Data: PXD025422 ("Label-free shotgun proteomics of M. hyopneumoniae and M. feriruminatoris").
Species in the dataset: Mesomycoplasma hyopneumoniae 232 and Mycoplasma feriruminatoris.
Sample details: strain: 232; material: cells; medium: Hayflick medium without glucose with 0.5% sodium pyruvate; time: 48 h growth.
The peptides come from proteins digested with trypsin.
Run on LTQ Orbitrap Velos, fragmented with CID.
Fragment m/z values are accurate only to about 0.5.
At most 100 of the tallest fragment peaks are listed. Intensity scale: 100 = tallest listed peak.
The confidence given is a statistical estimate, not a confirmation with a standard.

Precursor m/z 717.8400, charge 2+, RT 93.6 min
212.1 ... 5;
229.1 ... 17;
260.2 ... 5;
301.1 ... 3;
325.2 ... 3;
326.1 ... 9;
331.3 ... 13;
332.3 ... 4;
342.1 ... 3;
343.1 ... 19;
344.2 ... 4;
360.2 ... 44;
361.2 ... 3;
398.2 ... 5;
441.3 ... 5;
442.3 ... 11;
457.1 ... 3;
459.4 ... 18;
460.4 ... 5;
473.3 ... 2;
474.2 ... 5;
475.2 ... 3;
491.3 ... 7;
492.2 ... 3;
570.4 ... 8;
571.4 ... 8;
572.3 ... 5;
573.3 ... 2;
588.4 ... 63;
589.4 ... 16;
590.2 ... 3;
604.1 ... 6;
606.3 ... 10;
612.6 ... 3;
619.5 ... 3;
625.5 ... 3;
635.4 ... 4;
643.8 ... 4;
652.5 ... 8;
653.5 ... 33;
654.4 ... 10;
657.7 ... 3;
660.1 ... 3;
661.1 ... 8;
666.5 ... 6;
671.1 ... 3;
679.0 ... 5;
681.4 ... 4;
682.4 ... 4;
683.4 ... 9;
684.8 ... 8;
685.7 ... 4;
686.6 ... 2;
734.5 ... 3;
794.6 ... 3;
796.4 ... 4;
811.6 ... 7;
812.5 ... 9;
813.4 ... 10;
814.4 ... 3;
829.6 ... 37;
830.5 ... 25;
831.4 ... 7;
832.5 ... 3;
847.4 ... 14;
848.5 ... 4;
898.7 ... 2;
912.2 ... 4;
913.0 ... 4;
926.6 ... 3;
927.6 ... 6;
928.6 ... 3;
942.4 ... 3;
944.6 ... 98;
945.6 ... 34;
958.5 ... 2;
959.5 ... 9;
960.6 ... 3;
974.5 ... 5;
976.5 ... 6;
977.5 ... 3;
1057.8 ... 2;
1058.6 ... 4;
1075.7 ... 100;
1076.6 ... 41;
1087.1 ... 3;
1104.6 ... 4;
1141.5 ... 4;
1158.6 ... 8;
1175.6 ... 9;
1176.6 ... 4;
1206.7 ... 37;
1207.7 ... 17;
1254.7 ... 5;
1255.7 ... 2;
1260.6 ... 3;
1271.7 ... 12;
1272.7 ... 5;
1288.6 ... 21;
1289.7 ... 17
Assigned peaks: 260.2 y2; 331.3 y3; 459.4 y4; 588.4 y5; 829.6 y7; 944.6 y8; 1075.7 y9; 1206.7 y10; 661.1 y11²⁺; 229.1 b2; 360.2 b3; 491.3 b4; 606.3 b5; 734.5 b6; 847.4 b7; 976.5 b8; 1104.6 b9; 1175.6 b10; 1288.6 b11; 442.3 y4-NH3; 570.4 y5-H2O; 571.4 y5-NH3; 811.6 y7-H2O; 812.5 y7-NH3; 926.6 y8-H2O; 927.6 y8-NH3; 1058.6 y9-NH3; 212.1 b2-NH3; 342.1 b3-H2O; 343.1 b3-NH3; 473.3 b4-H2O; 474.2 b4-NH3; 958.5 b8-H2O; 959.5 b8-NH3; 1158.6 b10-NH3; 1271.7 b11-NH3; 361.2 b3 isotope; 460.4 y4 isotope; 492.2 b4 isotope; 589.4 y5 isotope; 830.5 y7 isotope; 848.5 b7 isotope; 928.6 y8-NH3 isotope; 945.6 y8 isotope; 960.6 b8-NH3 isotope; 977.5 b8 isotope; 1076.6 y9 isotope; 1176.6 b10 isotope; 1207.7 y10 isotope; 1272.7 b11-NH3 isotope; 1289.7 b11 isotope
Best match: NNMMDQIEQALK (99%)
PTMs: none | Formula: C58H99N17O21S2 | Matched intensity: 78% | Cleavages seen: 11 of 11 | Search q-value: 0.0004 | Protein match: Lipase-esterase (lip3, Q601F4) | Protein's organism: Mesomycoplasma hyopneumoniae | Order not fixed by the main ion series: none